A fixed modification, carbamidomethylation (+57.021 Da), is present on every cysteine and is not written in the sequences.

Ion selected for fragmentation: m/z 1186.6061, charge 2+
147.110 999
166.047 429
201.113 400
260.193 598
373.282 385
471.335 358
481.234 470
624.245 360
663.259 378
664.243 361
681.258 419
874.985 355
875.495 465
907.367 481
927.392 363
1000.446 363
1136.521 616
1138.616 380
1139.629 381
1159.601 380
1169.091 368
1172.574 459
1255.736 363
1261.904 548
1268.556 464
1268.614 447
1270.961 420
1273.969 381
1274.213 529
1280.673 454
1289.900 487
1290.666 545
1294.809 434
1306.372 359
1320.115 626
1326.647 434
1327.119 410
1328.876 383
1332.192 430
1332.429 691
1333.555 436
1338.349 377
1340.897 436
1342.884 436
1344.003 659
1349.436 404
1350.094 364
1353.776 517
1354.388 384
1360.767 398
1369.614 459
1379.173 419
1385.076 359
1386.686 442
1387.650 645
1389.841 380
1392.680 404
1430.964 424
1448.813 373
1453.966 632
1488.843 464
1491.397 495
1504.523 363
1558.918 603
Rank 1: GTFCGTGPFPLVYM[+15.9949]LNDLLLK (probable, 90%)
Modified residues: oxidation on M14
Theoretical neutral mass: 2371.1956 Da
Precursor mass error: +0.9 ppm
Share of listed intensity explained: 15%
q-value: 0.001
Measured neutral mass: 2371.198 Da
Order taken from the database: G1-T6, P8-V12, Y13-L18
Ion assignments: 147.110: y1+, 260.193: y2+, 373.282: y3+, 624.245: b6+, 663.259: b7-H2O+, 681.258: b7+, 874.985: y15++, 907.367: b9-H2O+, 1138.616: y9+

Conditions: Organism: Sus scrofa domesticus. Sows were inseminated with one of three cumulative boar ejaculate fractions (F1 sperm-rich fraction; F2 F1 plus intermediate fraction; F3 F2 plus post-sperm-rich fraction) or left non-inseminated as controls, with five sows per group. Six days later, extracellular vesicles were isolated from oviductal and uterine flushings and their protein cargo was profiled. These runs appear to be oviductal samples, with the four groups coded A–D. Sample details: strain: Large White x Landrace crossbred sows; time: day 6 after onset of estrus or insemination; method: Agilent 6550 Q-TOF, reversed-phase C18, positive ESI, auto MS/MS. Peptides were generated by digestion with trypsin. Fragmentation = CID.